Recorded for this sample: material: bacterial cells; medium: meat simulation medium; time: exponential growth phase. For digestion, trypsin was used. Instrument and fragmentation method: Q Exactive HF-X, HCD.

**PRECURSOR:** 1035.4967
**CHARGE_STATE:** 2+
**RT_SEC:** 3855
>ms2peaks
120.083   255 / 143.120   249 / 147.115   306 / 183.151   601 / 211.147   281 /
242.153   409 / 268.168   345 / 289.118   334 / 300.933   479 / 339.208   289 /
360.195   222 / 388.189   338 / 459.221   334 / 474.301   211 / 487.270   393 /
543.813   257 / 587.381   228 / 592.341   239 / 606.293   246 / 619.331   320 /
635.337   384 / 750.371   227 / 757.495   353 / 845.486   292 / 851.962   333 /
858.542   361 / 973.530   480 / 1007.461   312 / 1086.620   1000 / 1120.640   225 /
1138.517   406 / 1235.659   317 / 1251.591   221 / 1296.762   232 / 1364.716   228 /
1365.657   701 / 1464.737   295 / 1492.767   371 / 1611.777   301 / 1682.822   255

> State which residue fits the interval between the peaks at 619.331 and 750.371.
Delta = 131.040; match: methionine (M) (residue mass 131.040).

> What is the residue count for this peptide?
Residue count: 19.

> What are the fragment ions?
y1+ at 147.115, y6+ at 619.331, y7+ at 750.371, y9+ at 1007.461, y10+ at 1138.517, y11+ at 1251.591, y12+ at 1365.657, y13+ at 1464.737, y14+ at 1611.777, y15+ at 1682.822, b3+ at 289.118, b4+ at 388.189, b5+ at 459.221, b6+ at 606.293, a4+ at 360.195, imm(F) at 120.083

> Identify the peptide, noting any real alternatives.
SSNVAFVNLMEQMGAGTWK
Assignment confidence: strong

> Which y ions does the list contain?
y1, y6, y7, y9, y10, y11, y12, y13, y14 and y15.

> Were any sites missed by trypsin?
No missed sites.

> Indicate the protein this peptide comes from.
Penicillin-binding protein (CKN69_12160, A0A2R8A1Y5, Carnobacterium divergens), residues 375 to 393.